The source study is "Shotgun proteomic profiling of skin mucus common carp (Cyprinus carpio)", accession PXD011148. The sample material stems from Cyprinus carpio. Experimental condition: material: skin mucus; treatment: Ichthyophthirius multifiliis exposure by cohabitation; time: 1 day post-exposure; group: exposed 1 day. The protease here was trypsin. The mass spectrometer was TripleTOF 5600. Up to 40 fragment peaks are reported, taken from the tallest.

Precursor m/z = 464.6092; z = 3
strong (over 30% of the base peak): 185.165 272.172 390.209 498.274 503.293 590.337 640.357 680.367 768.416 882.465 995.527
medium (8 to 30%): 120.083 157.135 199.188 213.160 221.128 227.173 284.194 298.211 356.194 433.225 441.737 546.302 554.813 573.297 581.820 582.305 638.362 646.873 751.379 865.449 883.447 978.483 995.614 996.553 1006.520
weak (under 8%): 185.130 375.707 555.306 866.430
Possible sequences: {"VLAILNQHLNTR": "99%"}
Modifications: none | Formula: C61H106N20O17 | Monoisotopic mass: 1390.8045 Da | Share of listed intensity explained: 77% | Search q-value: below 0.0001
Fragment assignments: [(390.209, "y3"), (503.293, "y4"), (640.357, "y5"), (768.416, "y6"), (882.465, "y7"), (441.737, "y7++"), (995.527, "y8"), (498.274, "y8++"), (554.813, "y9++"), (590.337, "y10++"), (646.873, "y11++"), (213.160, "b2"), (284.194, "b3"), (751.379, "y6-NH3"), (375.707, "y6-H2O++"), (433.225, "y7-NH3++"), (546.302, "y9-NH3++"), (581.820, "y10-NH3++"), (638.362, "y11-NH3++"), (185.165, "a2"), (157.135, "internal-LA-CO"), (185.130, "internal-LA"), (298.211, "internal-LAI"), (356.194, "internal-LNQ")]